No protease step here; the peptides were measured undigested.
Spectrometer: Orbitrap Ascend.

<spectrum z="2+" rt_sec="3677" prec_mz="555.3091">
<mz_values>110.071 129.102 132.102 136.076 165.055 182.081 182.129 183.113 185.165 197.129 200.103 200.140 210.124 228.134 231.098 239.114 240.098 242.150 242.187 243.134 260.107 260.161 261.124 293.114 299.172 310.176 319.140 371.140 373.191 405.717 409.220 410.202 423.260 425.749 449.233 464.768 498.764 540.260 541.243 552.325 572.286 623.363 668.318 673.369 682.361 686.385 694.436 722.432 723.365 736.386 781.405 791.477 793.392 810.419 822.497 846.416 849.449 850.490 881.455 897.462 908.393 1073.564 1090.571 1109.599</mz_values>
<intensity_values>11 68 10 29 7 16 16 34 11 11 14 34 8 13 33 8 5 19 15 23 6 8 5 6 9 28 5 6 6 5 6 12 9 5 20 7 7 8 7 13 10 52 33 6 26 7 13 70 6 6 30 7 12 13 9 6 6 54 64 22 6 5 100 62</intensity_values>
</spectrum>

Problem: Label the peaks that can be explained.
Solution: y1 +Y at 182.081, y2 +H at 319.140, y5 +IQL at 673.369, y6 +H at 810.419, y6++ at 405.717, y7 +S at 897.462, y7++ at 449.233, y8++ +V at 498.764, b7 at 791.477, b8++ +H at 464.768, y6-NH3 at 793.392, b4-H2O++ at 210.124, a2 at 185.165, imm. H at 110.071, imm. Y at 136.076

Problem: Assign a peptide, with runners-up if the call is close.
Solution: LVSHIQLHY (0.99)
Probable co-eluting peptide: QVAQMQLKY (2+, m/z 554.79): b2 at 228.134, b3 at 299.172, y2 at 310.176, y3 at 423.260, y5 at 682.361, y7 at 881.455